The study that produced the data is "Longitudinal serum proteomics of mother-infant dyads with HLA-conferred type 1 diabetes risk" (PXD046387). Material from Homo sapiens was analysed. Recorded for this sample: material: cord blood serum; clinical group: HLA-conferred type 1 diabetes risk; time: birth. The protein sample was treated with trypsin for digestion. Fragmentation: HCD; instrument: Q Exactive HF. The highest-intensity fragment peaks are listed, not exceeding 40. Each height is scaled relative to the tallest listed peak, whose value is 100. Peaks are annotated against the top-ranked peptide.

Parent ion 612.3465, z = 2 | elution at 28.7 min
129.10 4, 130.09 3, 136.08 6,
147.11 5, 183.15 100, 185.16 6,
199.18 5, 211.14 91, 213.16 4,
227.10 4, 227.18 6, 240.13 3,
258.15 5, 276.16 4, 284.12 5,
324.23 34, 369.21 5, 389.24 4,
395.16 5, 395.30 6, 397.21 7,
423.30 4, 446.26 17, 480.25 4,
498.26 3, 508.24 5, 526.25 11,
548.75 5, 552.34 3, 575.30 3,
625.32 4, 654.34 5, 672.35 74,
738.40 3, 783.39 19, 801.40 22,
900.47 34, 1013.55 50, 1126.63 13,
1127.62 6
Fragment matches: {"129.10": "y(1)-H2O", "130.09": "y(1)-NH3", "147.11": "y(1)", "183.15": "a(2)", "185.16": "LV-CO internal", "199.18": "LL-CO internal", "211.14": "b(2)", "213.16": "LV internal", "227.10": "EP internal", "227.18": "LL internal", "258.15": "y(2)-H2O", "276.16": "y(2)", "284.12": "PEG internal", "324.23": "b(3)", "389.24": "y(3)", "395.30": "a(4)", "397.21": "PEGL internal", "423.30": "b(4)", "446.26": "y(4)", "526.25": "PEGLE internal", "552.34": "b(5)", "575.30": "y(5)", "654.34": "y(6)-H2O", "672.35": "y(6)", "783.39": "y(7)-H2O", "801.40": "y(7)", "900.47": "y(8)", "1013.55": "y(9)", "1126.63": "y(10)"}
Peptide call: PLLVEPEGLEK
Estimated confidence: very strong
PTMs: none
Chemical formula: C56H94N12O18
Monoisotopic mass: 1222.6809 Da
Precursor error: -2.0 ppm
Stretches of unproven order: none